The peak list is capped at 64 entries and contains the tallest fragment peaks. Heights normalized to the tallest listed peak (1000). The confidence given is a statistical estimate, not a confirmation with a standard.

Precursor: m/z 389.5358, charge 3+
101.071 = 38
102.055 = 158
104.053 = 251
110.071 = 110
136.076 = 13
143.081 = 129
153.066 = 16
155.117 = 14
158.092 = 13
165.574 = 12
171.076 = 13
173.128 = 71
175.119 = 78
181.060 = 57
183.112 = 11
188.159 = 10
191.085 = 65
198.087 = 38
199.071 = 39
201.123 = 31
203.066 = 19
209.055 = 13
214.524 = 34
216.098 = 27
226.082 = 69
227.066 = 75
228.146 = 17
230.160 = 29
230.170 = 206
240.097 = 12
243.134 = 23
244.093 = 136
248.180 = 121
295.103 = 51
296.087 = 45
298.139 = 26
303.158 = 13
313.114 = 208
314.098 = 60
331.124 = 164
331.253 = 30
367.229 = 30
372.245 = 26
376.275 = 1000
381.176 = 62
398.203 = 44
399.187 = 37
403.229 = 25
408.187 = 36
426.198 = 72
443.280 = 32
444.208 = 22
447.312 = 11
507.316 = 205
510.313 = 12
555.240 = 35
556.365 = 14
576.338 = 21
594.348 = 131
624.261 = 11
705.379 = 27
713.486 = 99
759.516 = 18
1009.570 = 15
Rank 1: QDSLESMK(tmt)
Confidence: confident
Runners-up: none
Elemental formula: C45[13C]4H84N11[15N]O18S | Calculated mass: 1165.5852 Da | Precursor mass error: +0.3 ppm | Explained intensity: 68% | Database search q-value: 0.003 | Observed mass: 1165.586 Da
Fragment ions: y1 376.275; y2 507.316; y3 594.348; b2 244.093; b3 331.124; b4 444.208; y3-H2O 576.338; y4-H2O 705.379; b2-H2O 226.082; b2-NH3 227.066; b3-H2O 313.114; b3-NH3 314.098; b4-H2O 426.198; b5-H2O 555.240; a1 101.071; a2 216.098; internal-SL-CO 173.128; internal-SL-H2O 183.112; internal-SL 201.123; internal-DS 203.066; internal-LE 243.134; E immonium 102.055; M immonium 104.053; tag ion 230.170

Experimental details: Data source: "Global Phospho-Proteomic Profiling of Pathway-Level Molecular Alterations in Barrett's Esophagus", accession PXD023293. Biological source: Homo sapiens. Biopsies lysed in 8 M urea, homogenized, reduced/alkylated, trypsin digested, TMT-11plex labelled and pooled; offline reverse-phase fractionation (discovery cohort); TiO2 phosphopeptide enrichment; Easy nLC 1200 nanoflow LC on Q Exactive HF-X, HCD; MaxQuant search. The sample: material: esophageal biopsy; multiplexed: Barrett's esophagus, paired adjacent normal and non-Barrett's control biopsies. Proteolysis was carried out with trypsin. Measurements were performed with Q Exactive HF-X as the instrument. Fragment m/z values are singly charged equivalents where a charge could be assigned, and as recorded otherwise.